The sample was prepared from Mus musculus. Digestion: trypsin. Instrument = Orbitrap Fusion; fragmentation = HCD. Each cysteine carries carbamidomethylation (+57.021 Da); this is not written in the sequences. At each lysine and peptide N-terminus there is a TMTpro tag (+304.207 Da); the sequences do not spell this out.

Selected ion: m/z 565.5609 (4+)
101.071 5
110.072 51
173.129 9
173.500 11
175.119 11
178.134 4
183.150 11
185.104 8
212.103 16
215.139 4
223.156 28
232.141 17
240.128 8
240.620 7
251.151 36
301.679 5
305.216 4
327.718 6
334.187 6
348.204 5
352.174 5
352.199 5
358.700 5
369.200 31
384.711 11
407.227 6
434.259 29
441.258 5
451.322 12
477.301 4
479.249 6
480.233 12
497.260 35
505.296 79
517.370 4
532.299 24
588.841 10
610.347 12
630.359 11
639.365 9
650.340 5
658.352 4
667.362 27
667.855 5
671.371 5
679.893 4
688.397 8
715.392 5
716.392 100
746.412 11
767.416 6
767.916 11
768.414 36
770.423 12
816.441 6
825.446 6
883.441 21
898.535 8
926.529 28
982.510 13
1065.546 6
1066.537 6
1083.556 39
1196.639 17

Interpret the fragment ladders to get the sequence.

The precursor sits at m/z 565.5609 with charge 4+, so the neutral mass is 2258.214 Da.

y series, C-terminal residue first, counted from water plus a proton (19.018):
y1 175.119: +156.101 = R
y2 232.141: +57.022 = G
y3 369.200: +137.059 = H
y4 497.260: +128.060 = Q
y5 610.347: +113.087 = L/I
y6 667.362: +57.015 = G
y7 768.414: +101.052 = T
y8 883.441: +115.027 = D
y9 982.510: +99.069 = V
y10 1083.556: +101.046 = T
y11 1196.639: +113.083 = L/I
Last y ion to MH+: 1062.58 = a stretch that the mass alone does not identify

b series, N-terminal residue first, counted from a proton (1.007):
b1 434.259: +433.252 = E with the terminal +304.21
b2 505.296: +71.037 = A
b4 716.392: +211.096 = possibly N + P
b6 926.529: +210.137 = possibly L/I + P

b 926.529 plus y 1196.639 differs from the neutral mass plus two protons by 137.06 = H

Reading, N- to C-terminus: EA[gap 211.096][gap 210.137]HLTVDTGLQHGR (unresolved stretches are given as masses). Mass does not tell L from I, so L stands for either.

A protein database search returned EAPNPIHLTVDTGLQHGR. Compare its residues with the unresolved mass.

211.096 = PN (calculated 211.096)
210.137 = PI (calculated 210.137)
Total: 2258.209 Da calculated, 2258.214 Da from the precursor.

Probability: 99%
Peak assignments: y1 175.119 | y2 232.141 | y3 369.200 | y3 2+ 185.104 | y4 497.260 | y5 610.347 | y6 667.362 | y6 2+ 334.187 | y7 768.414 | y7 2+ 384.711 | y8 883.441 | y9 982.510 | y10 1083.556 | y11 1196.639 | b1 434.259 | b2 505.296 | b4 716.392 | b6 926.529 | b7 2+ 532.299 | b8 2+ 588.841 | b9 2+ 639.365 | b11 2+ 746.412 | b13 2+ 825.446 | y3-NH3 352.174 | y4-H2O 479.249 | y4-NH3 480.233 | y4-NH3 2+ 240.620 | y6-NH3 650.340 | y10-H2O 1065.546 | y10-NH3 1066.537 | y12-H2O 2+ 658.352 | b9-H2O 2+ 630.359 | b10-H2O 2+ 679.893 | b13-H2O 2+ 816.441 | a2 477.301 | a4 688.397 | a6 898.535 | internal PN 212.103 | internal LT 215.139 | internal IH-CO 223.156 | internal IH 251.151 | internal PIH 348.204 | internal HLT 352.199 | imm(Q) 101.071 | imm(H) 110.072 | cleaved tag 305.216